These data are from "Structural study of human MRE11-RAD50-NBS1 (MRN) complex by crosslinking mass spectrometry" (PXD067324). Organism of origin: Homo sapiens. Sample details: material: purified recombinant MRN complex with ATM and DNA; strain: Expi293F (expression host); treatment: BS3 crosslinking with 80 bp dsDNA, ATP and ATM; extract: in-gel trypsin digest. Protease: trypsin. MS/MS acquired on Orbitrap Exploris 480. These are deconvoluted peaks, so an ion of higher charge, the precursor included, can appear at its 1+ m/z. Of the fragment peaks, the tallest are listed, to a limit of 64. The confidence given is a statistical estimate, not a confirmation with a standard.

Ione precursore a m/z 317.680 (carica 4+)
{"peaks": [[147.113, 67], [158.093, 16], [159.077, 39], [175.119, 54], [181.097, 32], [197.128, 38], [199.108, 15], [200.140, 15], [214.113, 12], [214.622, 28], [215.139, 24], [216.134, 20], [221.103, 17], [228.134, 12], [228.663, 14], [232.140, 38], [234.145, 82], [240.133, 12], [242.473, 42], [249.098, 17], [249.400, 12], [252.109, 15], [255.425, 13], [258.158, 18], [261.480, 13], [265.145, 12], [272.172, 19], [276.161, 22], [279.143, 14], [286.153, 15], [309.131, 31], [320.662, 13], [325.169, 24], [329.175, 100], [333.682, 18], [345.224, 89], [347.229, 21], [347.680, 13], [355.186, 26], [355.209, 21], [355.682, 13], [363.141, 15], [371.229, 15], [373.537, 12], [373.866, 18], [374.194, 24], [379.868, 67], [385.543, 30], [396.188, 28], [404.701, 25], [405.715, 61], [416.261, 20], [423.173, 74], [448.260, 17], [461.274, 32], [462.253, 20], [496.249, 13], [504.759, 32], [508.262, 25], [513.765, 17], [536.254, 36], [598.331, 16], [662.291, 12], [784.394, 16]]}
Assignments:
147.113,y1+
216.134,y2-H2O+
234.145,y2+
347.229,y3+
371.229,b3+
385.543,y9+++
461.274,y4+
504.759,y8-H2O++
513.765,y8++
598.331,y5+
784.394,y6+
Leading candidate: LKEIE(cam)HNLSK
Assignment confidence: 0.60
Next best: LKEIEH(cam)NLSK - 0.25
Same sequence; the site is what is uncertain.
Observed mass: 1266.691 Da